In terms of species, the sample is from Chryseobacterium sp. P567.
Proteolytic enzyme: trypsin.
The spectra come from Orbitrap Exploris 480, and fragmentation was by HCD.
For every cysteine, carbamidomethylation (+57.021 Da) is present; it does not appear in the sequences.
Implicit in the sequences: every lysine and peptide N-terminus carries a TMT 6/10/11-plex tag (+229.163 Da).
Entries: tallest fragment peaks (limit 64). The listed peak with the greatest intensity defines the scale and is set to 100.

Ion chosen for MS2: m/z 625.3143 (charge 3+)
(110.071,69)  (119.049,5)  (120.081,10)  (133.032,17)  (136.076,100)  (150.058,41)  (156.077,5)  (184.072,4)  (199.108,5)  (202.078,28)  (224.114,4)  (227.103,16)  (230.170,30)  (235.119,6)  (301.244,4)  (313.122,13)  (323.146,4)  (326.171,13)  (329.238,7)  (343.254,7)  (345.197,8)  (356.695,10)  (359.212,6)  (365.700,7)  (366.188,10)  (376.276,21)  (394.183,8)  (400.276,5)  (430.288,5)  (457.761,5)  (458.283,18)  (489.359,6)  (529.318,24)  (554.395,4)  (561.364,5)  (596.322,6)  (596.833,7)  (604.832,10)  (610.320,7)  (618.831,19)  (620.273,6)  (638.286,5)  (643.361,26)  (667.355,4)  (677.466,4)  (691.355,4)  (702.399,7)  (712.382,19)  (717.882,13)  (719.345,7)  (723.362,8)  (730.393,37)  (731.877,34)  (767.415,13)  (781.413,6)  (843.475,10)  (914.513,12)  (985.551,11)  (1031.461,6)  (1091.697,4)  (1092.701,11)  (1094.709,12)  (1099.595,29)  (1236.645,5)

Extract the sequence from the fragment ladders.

The 3+ precursor at m/z 625.3143 corresponds to a neutral mass of 1872.921 Da.

Stepping through the y ions from the C-terminus, beginning from water plus a proton (19.018):
y1 150.058: +131.040 = M
y2 313.122: +163.064 = Y
y(n) 638.286: +325.164 = a stretch that the mass alone does not identify
y(n) 1031.461: +393.175 = a stretch that the mass alone does not identify
Difference between MH+ and the last y ion: 842.47 = a stretch that the mass alone does not identify

The b series is read from the N-terminus and starts from a proton (1.007):
b1 345.197: +344.190 = D with the terminal +229.16
b2 458.283: +113.086 = L/I
b3 529.318: +71.035 = A
b4 643.361: +114.043 = N
b5 730.393: +87.032 = S
b6 843.475: +113.082 = L/I
b7 914.513: +71.038 = A
b8 985.551: +71.038 = A
b9 1099.595: +114.044 = N
b10 1236.645: +137.050 = H

Result: DLANSLAANH{325.164}YM, incomplete where a mass is shown. Mass does not tell L from I, so L stands for either.

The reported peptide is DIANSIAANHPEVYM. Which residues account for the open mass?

PEV accounts for the 325.164 gap (calc. 325.164).
Its calculated mass is 1872.924 Da, and the precursor gives 1872.921.

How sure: 0.99
Annotated peaks:
- 136.076: immonium Y
- 110.071: immonium H
- 150.058: y(1)
- 730.393: b(5)
- 731.877: b(12)^2
- 230.170: tag ion
- 1099.595: b(9)
- 643.361: b(4)
- 529.318: b(3)
- 712.382: b(5)-H2O
- 618.831: b(10)^2
- 458.283: b(2)
- 227.103: internal-PE
- 326.171: internal-PEV
- 313.122: y(2)
- 914.513: b(7)
- 985.551: b(8)
- 843.475: b(6)
- 723.362: b(12)-NH3^2
- 345.197: b(1)
- 394.183: internal-AANH
- 702.399: a(5)
- 610.320: b(10)-NH3^2
- 235.119: internal-HP
- 781.413: b(13)^2
- 620.273: y(5)-H2O
- 1031.461: y(9)
- 199.108: internal-PE-CO
- 1236.645: b(10)
- 430.288: a(2)
- 638.286: y(5)
- 667.355: b(11)^2
- 323.146: internal-ANH